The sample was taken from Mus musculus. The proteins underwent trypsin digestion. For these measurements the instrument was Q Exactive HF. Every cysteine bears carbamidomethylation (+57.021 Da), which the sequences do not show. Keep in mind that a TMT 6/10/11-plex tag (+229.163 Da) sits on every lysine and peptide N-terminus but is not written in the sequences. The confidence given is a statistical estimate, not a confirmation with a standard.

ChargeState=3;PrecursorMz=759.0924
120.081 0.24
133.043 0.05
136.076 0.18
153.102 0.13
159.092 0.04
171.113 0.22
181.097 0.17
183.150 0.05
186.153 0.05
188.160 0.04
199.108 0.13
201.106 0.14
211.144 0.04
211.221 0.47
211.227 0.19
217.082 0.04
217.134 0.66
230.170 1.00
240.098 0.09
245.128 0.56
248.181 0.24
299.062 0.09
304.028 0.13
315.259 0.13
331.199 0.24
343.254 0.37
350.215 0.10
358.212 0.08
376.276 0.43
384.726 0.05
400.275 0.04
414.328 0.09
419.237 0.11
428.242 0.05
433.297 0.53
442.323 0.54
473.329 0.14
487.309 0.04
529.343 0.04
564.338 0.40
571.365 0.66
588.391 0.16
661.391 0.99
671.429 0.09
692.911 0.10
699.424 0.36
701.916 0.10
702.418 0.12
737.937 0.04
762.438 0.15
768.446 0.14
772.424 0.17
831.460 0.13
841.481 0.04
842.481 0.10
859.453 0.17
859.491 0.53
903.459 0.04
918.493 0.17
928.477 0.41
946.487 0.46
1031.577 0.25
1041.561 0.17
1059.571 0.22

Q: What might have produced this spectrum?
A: LVEQCSLPFLPTPMGK (confident)

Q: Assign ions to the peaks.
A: 120.081 [imm F] | 133.043 [imm C(cam)] | 171.113 [PT-CO internal] | 181.097 [PT-H2O internal] | 183.150 [LP-CO internal] | 199.108 [PT internal] | 211.144 [LP internal] | 217.134 [PF-CO internal] | 230.170 [cleaved tag] | 245.128 [PF internal] | 315.259 [a1] | 331.199 [y4^2] | 343.254 [b1] | 358.212 [LPF internal] | 376.276 [y1] | 414.328 [a2] | 433.297 [y2] | 442.323 [b2] | 564.338 [y3] | 571.365 [b3] | 661.391 [y4] | 671.429 [a4] | 699.424 [b4] | 762.438 [y5] | 831.460 [a5] | 841.481 [y6-H2O] | 859.453 [b5] | 859.491 [y6] | 918.493 [a6] | 928.477 [b6-H2O] | 946.487 [b6] | 1031.577 [a7] | 1041.561 [b7-H2O] | 1059.571 [b7]